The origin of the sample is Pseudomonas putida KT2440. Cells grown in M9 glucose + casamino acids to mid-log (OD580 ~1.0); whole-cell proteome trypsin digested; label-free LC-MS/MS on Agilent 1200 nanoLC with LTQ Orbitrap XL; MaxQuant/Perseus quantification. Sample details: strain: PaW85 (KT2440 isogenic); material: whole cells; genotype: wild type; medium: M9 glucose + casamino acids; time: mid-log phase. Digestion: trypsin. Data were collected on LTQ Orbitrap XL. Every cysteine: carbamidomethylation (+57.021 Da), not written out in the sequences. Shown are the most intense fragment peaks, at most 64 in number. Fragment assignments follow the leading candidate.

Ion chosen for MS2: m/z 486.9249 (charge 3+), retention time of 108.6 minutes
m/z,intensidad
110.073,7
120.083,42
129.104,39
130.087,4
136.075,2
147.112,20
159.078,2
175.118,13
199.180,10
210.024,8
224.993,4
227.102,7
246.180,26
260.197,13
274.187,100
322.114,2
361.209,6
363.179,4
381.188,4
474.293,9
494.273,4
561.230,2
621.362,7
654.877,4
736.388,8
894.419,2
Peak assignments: y1 = 147.112; y2 = 246.180; y3 = 361.209; y4 = 474.293; y5 = 621.362; y6 = 736.388; b3 = 381.188; b4 = 494.273; y1-H2O = 129.104; y1-NH3 = 130.087; b2-NH3 = 227.102; b3-H2O = 363.179; AS internal = 159.078; imm H = 110.073; imm F = 120.083
Best candidate: DKHIASADFLDVK, 0.99
Modifications: none | Calculated mass: 1457.7514 Da | Error: +1.0 ppm | Bonds covered: 8 of 12 | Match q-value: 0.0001 | From protein: UPF0312 protein PP_4981 (PP_4981, Q88D47) | Residues: 89-101 | Organism: Pseudomonas putida | Residues the ladder does not order: D1-H3, A5-A7